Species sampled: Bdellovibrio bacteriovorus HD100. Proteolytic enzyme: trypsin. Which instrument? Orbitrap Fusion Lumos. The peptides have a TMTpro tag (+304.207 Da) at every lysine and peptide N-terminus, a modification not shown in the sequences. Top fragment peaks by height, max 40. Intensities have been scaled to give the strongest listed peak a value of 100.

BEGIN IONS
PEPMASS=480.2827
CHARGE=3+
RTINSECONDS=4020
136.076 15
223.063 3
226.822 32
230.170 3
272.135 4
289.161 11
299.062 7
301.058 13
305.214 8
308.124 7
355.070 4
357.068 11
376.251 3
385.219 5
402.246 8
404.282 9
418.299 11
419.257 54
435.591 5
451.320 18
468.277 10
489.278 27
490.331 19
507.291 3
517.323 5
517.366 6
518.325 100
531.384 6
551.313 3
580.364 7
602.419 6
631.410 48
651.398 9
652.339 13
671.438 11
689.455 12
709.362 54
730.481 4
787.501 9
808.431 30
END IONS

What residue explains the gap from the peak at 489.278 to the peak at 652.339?
The spacing comes out at 163.061. That corresponds to tyrosine (Y), residue mass 163.063.

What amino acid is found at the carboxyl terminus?
The residue is arginine (R).

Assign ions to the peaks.
  136.076 imm. Y
  272.135 y3-NH3
  289.161 y3
  305.214 cleaved tag
  308.124 int. GYS
  385.219 y4-NH3
  402.246 y4
  419.257 b1
  489.278 y5
  490.331 a2
  518.325 b2
  631.410 b3
  652.339 y6
  709.362 y7
  730.481 b4
  787.501 b5
  808.431 y8

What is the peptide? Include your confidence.
  NVLVGYSLGGR (99%)

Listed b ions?
b1, b2, b3, b4 and b5.

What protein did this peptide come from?
Predicted hydrolase or acyltransferase (Bd3483, Q6MHQ7), residues 70 to 80.